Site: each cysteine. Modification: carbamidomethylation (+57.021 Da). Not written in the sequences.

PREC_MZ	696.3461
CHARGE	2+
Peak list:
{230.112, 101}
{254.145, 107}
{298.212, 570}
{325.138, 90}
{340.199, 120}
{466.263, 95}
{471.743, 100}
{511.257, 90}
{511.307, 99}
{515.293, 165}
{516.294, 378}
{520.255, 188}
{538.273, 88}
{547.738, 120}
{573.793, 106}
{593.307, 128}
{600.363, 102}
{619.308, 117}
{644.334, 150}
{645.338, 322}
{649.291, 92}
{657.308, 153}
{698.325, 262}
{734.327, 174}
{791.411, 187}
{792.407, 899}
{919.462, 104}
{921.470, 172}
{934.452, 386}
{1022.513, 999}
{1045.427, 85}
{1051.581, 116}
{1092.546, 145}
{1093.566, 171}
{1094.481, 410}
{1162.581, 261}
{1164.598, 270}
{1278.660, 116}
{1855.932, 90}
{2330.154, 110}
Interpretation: AIICSIDVESER (0.90)
Mods: only the fixed ones | Molecular formula: C57H98N16O22S | Monoisotopic mass: 1390.6762 Da | Precursor mass error: +1.0 ppm | Share of listed intensity explained: 21% | Cleavages seen: 4 of 11 | Source protein: Supervillin (Svil, Q8K4L3) | Position in protein: 447-458 | Protein's organism: Mus musculus | Order not fixed by the main ion series: A1-I3, S5-I6, V8-R12
Interpreted peaks: 298.21 = b3 | 547.74 = y9 2+ | 619.31 = y5 | 734.33 = y6 | 934.45 = y8 | 1094.48 = y9

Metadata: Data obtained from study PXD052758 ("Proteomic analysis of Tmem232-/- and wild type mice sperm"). Sample organism: Mus musculus. Sample details: material: sperm from caudal epididymis; time: 8 weeks old; multiplexed genotypes: Tmem232 knockout and wild type. Proteins were proteolysed with trypsin. Spectra were acquired on timsTOF Pro. Fragment m/z values are singly charged equivalents where a charge could be assigned, and as recorded otherwise.